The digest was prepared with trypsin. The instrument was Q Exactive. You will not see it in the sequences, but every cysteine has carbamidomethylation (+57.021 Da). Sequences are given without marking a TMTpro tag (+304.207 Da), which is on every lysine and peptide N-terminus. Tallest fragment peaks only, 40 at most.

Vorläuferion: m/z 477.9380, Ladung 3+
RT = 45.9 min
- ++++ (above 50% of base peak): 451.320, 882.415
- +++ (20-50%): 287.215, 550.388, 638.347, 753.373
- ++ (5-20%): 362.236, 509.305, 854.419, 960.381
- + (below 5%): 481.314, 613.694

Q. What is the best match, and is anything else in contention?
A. GFEDEVK
Confidence: near certain, 99%

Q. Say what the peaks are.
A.
ion	m/z
b1	362.236
y1	451.320
a2	481.314
b2	509.305
y2	550.388
b3	638.347
b4	753.373
a5	854.419
b5	882.415

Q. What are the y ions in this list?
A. y1 and y2.

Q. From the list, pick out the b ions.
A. b1, b2, b3, b4 and b5.

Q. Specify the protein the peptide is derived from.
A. eIF5-mimic protein 2 (BZW1, Q7L1Q6), residues 127 to 133.

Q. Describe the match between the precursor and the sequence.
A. m/z (calc) = 477.9374; error = +1.3 ppm.